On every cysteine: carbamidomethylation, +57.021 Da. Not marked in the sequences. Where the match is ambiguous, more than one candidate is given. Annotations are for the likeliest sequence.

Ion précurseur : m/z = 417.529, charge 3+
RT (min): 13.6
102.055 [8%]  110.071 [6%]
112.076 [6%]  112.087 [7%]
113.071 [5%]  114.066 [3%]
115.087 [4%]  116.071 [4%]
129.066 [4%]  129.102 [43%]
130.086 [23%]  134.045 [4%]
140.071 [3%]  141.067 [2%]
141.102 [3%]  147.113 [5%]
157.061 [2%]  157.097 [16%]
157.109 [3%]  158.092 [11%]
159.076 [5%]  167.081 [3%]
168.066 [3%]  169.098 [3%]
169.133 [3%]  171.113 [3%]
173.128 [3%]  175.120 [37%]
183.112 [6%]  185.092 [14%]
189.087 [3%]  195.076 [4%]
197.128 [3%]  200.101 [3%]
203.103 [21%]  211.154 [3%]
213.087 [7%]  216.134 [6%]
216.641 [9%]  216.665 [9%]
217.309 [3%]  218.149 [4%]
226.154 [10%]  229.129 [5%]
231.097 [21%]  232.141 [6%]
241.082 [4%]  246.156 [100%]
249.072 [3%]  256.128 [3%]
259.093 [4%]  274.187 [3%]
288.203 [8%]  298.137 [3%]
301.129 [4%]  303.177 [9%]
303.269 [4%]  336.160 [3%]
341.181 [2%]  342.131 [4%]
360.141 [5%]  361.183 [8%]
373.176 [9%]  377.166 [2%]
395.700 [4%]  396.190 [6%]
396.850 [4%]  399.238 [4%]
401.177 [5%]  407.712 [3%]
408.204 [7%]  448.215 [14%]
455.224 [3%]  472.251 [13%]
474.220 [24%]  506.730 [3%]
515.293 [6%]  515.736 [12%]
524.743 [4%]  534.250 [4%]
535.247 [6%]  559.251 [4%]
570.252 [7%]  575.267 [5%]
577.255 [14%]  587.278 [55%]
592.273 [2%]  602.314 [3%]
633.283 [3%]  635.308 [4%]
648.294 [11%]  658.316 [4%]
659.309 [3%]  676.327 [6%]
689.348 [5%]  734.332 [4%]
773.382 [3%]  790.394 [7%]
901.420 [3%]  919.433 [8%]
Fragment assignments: 102.055 immonium E | 134.045 y1 | 185.092 b2-18 | 189.087 y3(2+) | 203.103 b2 | 249.072 y2 | 360.141 y3-17 | 377.166 y3 | 395.700 y7(2+) | 474.220 y4 | 515.736 y9-18(2+) | 524.743 y9(2+) | 575.267 y10(2+) | 602.314 y5 | 689.348 y6 | 790.394 y7 | 901.420 y8-18 | 919.433 y8
Match: TTEETSKPKDD
Certainty: confident, 99%
PTMs: none
Bonds covered: 10 of 10
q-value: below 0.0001
From protein: Calpastatin (CAST, P20810)
Residues: 698-708
Order not fixed by the main ion series: none

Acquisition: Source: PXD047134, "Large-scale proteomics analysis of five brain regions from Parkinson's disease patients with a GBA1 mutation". The sample under study is from Homo sapiens. Sample details: material: brain tissue; clinical group: idiopathic Parkinson's disease. enzyme=trypsin. The measurements used Q Exactive HF as the mass spectrometer and HCD for fragmentation.